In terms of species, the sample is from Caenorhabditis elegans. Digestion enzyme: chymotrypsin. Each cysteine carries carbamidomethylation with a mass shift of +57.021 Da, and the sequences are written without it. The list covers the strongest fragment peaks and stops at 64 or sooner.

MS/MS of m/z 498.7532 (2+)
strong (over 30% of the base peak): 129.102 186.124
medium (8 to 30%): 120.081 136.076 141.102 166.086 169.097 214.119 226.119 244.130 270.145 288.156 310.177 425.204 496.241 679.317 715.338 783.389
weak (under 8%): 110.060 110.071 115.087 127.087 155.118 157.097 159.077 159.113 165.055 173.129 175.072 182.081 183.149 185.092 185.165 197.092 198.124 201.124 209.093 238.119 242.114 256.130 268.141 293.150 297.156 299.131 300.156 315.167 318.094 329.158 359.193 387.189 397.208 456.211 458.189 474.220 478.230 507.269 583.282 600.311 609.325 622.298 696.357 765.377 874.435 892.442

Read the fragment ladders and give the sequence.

Precursor at m/z 498.7532 and 2+, hence neutral mass 995.492 Da.

We read the y series from the C-terminus, starting from water plus a proton (19.018):
y1 182.081: +163.063 = Y
y2 310.177: +128.096 = K
y3 425.204: +115.027 = D
y4 496.241: +71.037 = A
y5 609.325: +113.084 = L/I
y6 696.357: +87.032 = S
y7 783.389: +87.032 = S
Step from the last y ion to MH+: 213.11 = possibly G + R, or N + V (order not shown)

These singly charged ions give only part of the sequence: [213.11]SSLADKY. L = Leu or Ile.

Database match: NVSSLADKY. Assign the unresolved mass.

- NV: calculated 213.111, observed 213.11
Its calculated mass is 995.492 Da, and the precursor gives 995.492.

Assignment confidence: confident, 99%
Ion assignments: immonium Y (136.076), int(SL-CO) (173.129), int(SS) (175.072), y1 (182.081), a2 (186.124), b2-NH3 (197.092), int(SL) (201.124), b2 (214.119), int(DK) (244.130), int(SSL-H2O) (270.145), int(SSL) (288.156), y2-NH3 (293.150), int(LAD) (300.156), y2 (310.177), int(ADK) (315.167), int(SSLA) (359.193), int(SLAD) (387.189), y3 (425.204), y4-H2O (478.230), y4 (496.241), y5 (609.325), y6 (696.357), y7-H2O (765.377), y7 (783.389)